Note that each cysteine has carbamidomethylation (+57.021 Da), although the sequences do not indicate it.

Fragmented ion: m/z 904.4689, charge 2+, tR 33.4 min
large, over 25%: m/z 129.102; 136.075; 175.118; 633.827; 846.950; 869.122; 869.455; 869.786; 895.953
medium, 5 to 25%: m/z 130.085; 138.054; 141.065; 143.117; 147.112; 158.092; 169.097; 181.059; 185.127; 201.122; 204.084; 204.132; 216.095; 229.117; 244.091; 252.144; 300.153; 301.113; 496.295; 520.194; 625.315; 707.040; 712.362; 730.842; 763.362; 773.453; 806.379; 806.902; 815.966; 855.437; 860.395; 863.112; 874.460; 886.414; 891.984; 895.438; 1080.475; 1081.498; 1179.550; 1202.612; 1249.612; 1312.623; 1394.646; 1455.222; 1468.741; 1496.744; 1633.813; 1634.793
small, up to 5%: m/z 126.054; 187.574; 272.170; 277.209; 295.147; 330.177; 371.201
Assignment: DLALEPARTESEALHR
Confidence: almost certain, 99%
Mods: none | Theoretical neutral mass: 1806.9224 Da | Intensity explained: 38% | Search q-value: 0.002 | Organism: Phaeodactylum tricornutum | Stretches of unproven order: L4-E5, P6-E10, S11-E12, A13-L14
Peak labels: 175.12 (y1 +R); 496.30 (y4 +ALH); 712.36 (y6 +SE); 633.83 (y11^2+); 846.95 (y15^2+); 229.12 (b2 +DL); 300.15 (b3 +A); 1312.62 (b12); 1496.74 (b14 +AL); 1633.81 (b15 +H); 158.09 (y1-17); 295.15 (y2-17); 1249.61 (y11-17); 625.32 (y11-17^2+); 201.12 (a2); 895.95 (precursor-17^2+)

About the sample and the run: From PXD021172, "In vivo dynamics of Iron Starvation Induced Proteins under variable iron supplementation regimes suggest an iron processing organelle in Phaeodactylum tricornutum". Taxon: Phaeodactylum tricornutum. Sample details: material: cells. The sample was digested using trypsin. The mass spectrometer was Q Exactive Plus.